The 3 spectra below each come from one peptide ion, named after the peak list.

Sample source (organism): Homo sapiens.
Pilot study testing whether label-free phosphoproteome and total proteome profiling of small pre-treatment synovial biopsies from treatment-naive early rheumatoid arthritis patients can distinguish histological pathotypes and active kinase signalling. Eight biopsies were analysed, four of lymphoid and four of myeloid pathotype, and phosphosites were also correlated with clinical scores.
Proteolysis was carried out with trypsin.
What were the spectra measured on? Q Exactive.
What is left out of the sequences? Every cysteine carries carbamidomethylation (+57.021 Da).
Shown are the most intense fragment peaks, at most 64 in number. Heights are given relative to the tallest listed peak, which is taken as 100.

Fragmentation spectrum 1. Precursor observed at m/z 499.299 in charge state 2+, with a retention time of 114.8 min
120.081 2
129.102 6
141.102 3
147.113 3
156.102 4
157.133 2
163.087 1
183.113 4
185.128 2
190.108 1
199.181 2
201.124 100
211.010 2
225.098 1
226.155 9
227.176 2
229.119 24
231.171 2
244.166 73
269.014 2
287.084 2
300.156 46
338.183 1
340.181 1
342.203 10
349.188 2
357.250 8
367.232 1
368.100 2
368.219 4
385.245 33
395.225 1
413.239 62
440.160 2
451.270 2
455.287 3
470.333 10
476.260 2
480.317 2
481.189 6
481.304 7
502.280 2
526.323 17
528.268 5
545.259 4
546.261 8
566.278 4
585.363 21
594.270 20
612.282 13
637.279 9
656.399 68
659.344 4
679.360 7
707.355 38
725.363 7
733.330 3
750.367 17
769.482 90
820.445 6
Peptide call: DILADLIPK - confident
Bonds covered: 7 of 8
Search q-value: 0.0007
Order not fixed by the main ion series: D1-I2
Matched peaks:
* 147.113 = y1+
* 244.166 = y2+
* 357.250 = y3+
* 470.333 = y4+
* 585.363 = y5+
* 656.399 = y6+
* 769.482 = y7+
* 385.245 = y7++
* 229.119 = b2+
* 342.203 = b3+
* 413.239 = b4+
* 528.268 = b5+
* 129.102 = y1-H2O+
* 226.155 = y2-H2O+
* 395.225 = b4-H2O+
* 201.124 = a2+
* 157.133 = internal LA-CO
* 185.128 = internal LA
* 199.181 = internal IL-CO
* 227.176 = internal IL
* 300.156 = internal LAD

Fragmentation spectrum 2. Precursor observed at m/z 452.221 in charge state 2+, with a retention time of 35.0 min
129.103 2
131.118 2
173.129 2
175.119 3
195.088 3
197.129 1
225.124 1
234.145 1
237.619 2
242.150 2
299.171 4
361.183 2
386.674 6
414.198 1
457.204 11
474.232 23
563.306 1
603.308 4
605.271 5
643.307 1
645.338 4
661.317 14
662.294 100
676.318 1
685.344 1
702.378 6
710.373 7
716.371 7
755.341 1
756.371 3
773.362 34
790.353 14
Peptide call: QLGDWER - fairly confident
Bonds covered: 4 of 6
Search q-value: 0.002
Order not fixed by the main ion series: Q1-L2, W5-E6
Matched peaks:
* 175.119 = y1+
* 605.271 = y4+
* 662.294 = y5+
* 242.150 = b2+
* 299.171 = b3+
* 414.198 = b4+
* 225.124 = b2-NH3+

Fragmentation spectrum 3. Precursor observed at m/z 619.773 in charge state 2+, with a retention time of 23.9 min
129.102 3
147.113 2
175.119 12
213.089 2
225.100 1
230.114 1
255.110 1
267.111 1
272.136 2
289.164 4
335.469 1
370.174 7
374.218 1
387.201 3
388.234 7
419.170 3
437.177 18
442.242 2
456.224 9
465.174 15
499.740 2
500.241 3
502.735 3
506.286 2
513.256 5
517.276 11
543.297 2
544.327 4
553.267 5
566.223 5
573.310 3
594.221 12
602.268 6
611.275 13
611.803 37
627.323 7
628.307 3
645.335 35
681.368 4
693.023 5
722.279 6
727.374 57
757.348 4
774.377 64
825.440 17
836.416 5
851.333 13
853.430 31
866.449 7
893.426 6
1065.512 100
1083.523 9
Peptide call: (-17.03)-QESHEQEVNR - confident
Bonds covered: 8 of 9
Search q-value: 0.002
Order not fixed by the main ion series: Q1-E2
Matched peaks:
* 175.119 = y1+
* 289.164 = y2+
* 388.234 = y3+
* 517.276 = y4+
* 645.335 = y5+
* 774.377 = y6+
* 456.224 = y7++
* 499.740 = y8++
* 465.174 = b4+
* 594.221 = b5+
* 722.279 = b6+
* 851.333 = b7+
* 272.136 = y2-NH3+
* 500.241 = y4-NH3+
* 627.323 = y5-H2O+
* 628.307 = y5-NH3+
* 757.348 = y6-NH3+
* 893.426 = y7-H2O+
* 213.089 = a2+
* 566.223 = a5+
* 611.275 = parent-NH3++